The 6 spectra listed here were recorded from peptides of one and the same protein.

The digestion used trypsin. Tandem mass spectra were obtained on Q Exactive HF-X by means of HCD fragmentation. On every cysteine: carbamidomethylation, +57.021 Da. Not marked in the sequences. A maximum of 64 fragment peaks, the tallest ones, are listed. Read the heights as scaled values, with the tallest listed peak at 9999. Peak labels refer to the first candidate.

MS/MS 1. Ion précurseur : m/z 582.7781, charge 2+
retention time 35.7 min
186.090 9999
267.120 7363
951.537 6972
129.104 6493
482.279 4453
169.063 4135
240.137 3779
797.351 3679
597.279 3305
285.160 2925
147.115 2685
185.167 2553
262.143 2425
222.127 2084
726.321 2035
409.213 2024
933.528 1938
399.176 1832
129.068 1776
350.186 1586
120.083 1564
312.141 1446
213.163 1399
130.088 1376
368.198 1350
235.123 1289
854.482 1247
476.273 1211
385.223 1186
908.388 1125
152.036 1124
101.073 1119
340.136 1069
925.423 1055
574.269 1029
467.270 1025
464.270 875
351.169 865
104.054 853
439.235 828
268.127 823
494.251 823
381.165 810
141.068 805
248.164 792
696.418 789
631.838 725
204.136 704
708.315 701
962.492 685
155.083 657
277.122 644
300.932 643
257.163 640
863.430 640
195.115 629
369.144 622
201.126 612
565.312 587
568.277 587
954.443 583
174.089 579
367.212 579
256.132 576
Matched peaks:
  147.115 y1 +K
  262.143 y2 +D
  409.213 y3 +F
  597.279 y5 +GM
  726.321 y6 +E
  925.423 y8 +QA
  240.137 b2 +[Gln->pyro-Glu]-QK
  368.198 b3 +Q
  439.235 b4 +A
  568.277 b5 +E
  129.104 y1-H2O
  130.088 y1-NH3
  708.315 y6-H2O
  908.388 y8-NH3
  222.127 b2-H2O
  350.186 b3-H2O
  351.169 b3-NH3
  574.269 precursor-NH3++
  101.073 immonium Q
  104.054 immonium M
  120.083 immonium F
Peptide call: [Gln->pyro-Glu]-QKQAEGMFDK (high, 99%)

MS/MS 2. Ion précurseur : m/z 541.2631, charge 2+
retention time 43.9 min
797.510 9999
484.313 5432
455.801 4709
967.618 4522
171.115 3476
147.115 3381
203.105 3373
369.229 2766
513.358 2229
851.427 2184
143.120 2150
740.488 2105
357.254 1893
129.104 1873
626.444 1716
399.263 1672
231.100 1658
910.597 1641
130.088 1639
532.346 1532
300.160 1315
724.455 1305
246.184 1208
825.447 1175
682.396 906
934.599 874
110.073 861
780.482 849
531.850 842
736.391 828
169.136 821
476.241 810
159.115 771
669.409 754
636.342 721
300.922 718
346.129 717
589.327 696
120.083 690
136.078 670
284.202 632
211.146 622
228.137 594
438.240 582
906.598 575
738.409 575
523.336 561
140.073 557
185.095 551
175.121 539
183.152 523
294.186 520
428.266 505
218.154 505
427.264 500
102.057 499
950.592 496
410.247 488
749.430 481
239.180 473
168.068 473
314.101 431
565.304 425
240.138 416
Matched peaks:
  147.115 y1 +K
  246.184 y2 +V
  476.241 y4 +DD
  589.327 y5 +I
  736.391 y6 +F
  851.427 y7 +D
  231.100 b2 +TE
  346.129 b3 +D
  129.104 y1-H2O
  130.088 y1-NH3
  203.105 a2
  102.057 immonium E
  120.083 immonium F
Peptide call: TEDFIDDVK (high, 99%)
Probably mixed in: LGLGNIRPLK [z=2] - b2 171.115, b3 284.202, y3 357.254, y4 513.358, y5 626.444, b7 724.455, y6 740.488, y7 797.510, y8 910.597, b9 934.599, y9 967.618

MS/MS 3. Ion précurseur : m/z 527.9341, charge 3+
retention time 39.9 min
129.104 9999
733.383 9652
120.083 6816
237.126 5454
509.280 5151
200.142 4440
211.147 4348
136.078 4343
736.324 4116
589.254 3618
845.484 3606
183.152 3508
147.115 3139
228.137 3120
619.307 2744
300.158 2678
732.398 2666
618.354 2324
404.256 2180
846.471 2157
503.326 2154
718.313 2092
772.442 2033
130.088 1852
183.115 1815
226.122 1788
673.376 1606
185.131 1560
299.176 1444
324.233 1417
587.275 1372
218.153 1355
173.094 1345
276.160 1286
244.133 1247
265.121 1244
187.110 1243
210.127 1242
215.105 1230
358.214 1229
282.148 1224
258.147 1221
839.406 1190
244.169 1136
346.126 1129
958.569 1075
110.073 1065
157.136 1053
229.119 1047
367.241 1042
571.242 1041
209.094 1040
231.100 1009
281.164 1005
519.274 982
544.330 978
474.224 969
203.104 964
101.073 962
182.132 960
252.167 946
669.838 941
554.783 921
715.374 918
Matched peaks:
  147.115 y1 +K
  276.160 y2 +E
  404.256 y3 +K
  503.326 y4 +V
  252.167 y4++
  618.354 y5 +D
  733.383 y6 +D
  846.471 y7 +I
  554.783 y9++ +DF
  619.307 y10++ +E
  669.838 y11++ +T
  244.133 b2 +DK
  173.094 b3++ +T
  474.224 b4 +E
  589.254 b5 +D
  736.324 b6 +F
  129.104 y1-H2O
  130.088 y1-NH3
  258.147 y2-H2O
  715.374 y6-H2O
  226.122 b2-H2O
  571.242 b5-H2O
  718.313 b6-H2O
  120.083 immonium F
Peptide call: DKTEDFIDDVKEK (high, 99%)

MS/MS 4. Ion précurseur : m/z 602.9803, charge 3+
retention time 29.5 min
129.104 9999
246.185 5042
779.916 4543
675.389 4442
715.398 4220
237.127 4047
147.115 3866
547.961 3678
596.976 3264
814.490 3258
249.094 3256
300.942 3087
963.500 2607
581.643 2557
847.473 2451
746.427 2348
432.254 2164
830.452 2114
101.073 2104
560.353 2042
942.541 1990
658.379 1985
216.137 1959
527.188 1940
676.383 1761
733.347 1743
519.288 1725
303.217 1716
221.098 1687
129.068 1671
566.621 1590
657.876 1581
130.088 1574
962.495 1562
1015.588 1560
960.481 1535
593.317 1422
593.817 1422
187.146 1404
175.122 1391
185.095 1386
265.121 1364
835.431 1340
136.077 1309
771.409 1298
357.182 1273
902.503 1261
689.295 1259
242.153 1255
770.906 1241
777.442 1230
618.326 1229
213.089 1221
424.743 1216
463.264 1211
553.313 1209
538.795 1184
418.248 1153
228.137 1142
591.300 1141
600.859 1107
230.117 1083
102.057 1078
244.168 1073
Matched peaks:
  147.115 y1 +K
  246.185 y2 +V
  432.254 y4 +GE
  560.353 y5 +K
  902.503 y8 +DQV
  1015.588 y9 +L
  600.859 y11++ +GK
  657.876 y12++ +N
  715.398 y13++ +D
  779.916 y14++ +E
  830.452 y15++ +T
  249.094 b2 +M[Oxidation]T
  129.104 y1-H2O
  130.088 y1-NH3
  770.906 y14-H2O++
  771.409 y14-NH3++
  185.095 b2-CH4SO
  221.098 a2
  581.643 precursor-CH4SO+++
  596.976 precursor-H2O+++
  357.182 int(LDQ)
  101.073 immonium Q
  102.057 immonium E
  658.379 y12++ M+1
Peptide call: M[Oxidation]TEDNGKLDQVKGEVK (fairly high, 90%)

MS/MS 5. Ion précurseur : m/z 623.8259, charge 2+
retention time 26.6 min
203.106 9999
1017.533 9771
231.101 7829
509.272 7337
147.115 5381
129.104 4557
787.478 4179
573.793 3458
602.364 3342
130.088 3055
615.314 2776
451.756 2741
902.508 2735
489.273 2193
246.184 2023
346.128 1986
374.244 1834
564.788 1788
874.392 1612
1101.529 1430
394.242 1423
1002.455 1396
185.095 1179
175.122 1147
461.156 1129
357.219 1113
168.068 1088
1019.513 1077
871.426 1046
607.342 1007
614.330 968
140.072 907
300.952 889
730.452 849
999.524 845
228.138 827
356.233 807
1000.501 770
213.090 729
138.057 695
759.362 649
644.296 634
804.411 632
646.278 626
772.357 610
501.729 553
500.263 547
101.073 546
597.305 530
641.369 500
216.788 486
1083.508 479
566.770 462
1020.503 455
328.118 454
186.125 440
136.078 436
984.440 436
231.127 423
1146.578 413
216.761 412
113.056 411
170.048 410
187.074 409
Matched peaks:
  147.115 y1 +K
  246.184 y2 +V
  374.244 y3 +Q
  489.273 y4 +D
  602.364 y5 +L
  730.452 y6 +K
  787.478 y7 +G
  394.242 y7++
  231.101 b2 +TE
  346.128 b3 +D
  129.104 y1-H2O
  130.088 y1-NH3
  356.233 y3-H2O
  357.219 y3-NH3
  999.524 y9-NH3
  500.263 y9-NH3++
  564.788 y10-NH3++
  213.090 b2-H2O
  328.118 b3-H2O
  984.440 b9-NH3
  1083.508 b10-NH3
  203.106 a2
  615.314 precursor-NH3++
  186.125 int(GK)
  228.138 int(QV)
  101.073 immonium Q
Peptide call: TEDNGKLDQVK (high, 99%)

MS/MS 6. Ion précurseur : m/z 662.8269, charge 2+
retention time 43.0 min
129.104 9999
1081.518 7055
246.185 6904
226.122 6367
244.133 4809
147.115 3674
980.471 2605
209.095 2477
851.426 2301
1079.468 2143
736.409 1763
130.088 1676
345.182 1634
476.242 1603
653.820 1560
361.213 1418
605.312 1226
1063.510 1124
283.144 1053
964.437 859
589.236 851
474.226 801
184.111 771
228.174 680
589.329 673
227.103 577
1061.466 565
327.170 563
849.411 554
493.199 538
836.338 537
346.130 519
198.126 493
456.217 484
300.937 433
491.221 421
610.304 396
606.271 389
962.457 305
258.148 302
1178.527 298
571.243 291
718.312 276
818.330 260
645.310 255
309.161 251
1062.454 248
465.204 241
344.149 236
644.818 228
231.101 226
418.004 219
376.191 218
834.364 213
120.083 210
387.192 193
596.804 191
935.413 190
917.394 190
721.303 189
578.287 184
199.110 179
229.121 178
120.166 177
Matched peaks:
  147.115 y1 +K
  246.185 y2 +V
  361.213 y3 +D
  476.242 y4 +D
  589.329 y5 +I
  851.426 y7 +DF
  980.471 y8 +E
  1081.518 y9 +T
  605.312 y10++ +K
  244.133 b2 +DK
  345.182 b3 +T
  474.226 b4 +E
  849.411 b7 +DFI
  964.437 b8 +D
  1079.468 b9 +D
  1178.527 b10 +V
  129.104 y1-H2O
  130.088 y1-NH3
  228.174 y2-H2O
  962.457 y8-H2O
  1063.510 y9-H2O
  596.804 y10-NH3++
  226.122 b2-H2O
  227.103 b2-NH3
  327.170 b3-H2O
  456.217 b4-H2O
  571.243 b5-H2O
  718.312 b6-H2O
  1061.466 b9-H2O
  653.820 precursor-H2O++
  229.121 int(ID)
  231.101 int(TE)
  344.149 int(IDD)
  346.130 int(TED)
  376.191 int(DFI)
  491.221 int(DFID)
  493.199 int(TEDF)
  120.083 immonium F
Peptide call: DKTEDFIDDVK (high, 99%)

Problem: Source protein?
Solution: CsbD family protein (CKN69_06385, A0A2R8A3H7, Carnobacterium divergens).

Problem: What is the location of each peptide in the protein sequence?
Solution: MTEDNGKLDQVKGEVK (1-16), TEDNGKLDQVK (2-12), QKQAEGMFDK (27-36), DKTEDFIDDVK (50-60), DKTEDFIDDVKEK (50-62), TEDFIDDVK (52-60).

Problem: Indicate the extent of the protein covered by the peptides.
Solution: A total of 39 of 63 residues (62%).